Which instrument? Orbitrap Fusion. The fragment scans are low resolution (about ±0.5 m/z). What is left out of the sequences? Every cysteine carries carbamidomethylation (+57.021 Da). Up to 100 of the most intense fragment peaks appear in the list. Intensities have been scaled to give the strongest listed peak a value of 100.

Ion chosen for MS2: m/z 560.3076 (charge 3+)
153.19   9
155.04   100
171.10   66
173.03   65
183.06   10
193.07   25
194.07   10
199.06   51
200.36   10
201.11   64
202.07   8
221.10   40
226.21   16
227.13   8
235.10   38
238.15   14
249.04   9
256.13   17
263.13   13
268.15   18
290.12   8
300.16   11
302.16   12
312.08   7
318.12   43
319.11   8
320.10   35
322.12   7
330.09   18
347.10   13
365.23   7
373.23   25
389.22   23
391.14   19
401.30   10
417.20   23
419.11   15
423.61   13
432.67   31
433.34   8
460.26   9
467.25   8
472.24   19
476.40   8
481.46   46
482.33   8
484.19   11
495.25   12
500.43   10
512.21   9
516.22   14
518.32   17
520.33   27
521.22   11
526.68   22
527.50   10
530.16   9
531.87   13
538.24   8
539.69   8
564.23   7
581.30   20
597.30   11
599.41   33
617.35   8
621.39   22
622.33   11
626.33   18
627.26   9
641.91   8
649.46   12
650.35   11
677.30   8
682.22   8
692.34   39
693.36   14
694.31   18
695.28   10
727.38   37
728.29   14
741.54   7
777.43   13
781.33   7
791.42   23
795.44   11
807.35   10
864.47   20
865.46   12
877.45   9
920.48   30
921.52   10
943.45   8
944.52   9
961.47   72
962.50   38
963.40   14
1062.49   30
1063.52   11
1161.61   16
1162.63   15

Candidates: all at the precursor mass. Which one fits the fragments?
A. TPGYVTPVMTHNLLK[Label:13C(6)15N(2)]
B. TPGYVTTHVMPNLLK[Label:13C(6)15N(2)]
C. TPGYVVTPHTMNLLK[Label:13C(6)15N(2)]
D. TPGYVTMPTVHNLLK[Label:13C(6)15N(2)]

Option C: TPGYVVTPHTMNLLK[Label:13C(6)15N(2)].

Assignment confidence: 99%
Fragment matches: 155.04 -> y1 | 171.10 -> a2 | 199.06 -> b2 | 256.13 -> b3 | 268.15 -> y2 | 391.14 -> a4 | 419.11 -> b4 | 432.67 -> y7²⁺ | 481.46 -> y8²⁺ | 495.25 -> y4 | 518.32 -> b10-H2O²⁺ or b5 | 531.87 -> y9²⁺ | 581.30 -> y10²⁺ | 617.35 -> b6 | 626.33 -> y5 | 627.26 -> y5 13C | 727.38 -> y6 | 728.29 -> y6 13C | 864.47 -> y7 | 865.46 -> y7 13C | 943.45 -> y8-H2O | 961.47 -> y8 | 962.50 -> y8 13C | 1062.49 -> y9 | 1063.52 -> y9 13C | 1161.61 -> y10 | 1162.63 -> y10 13C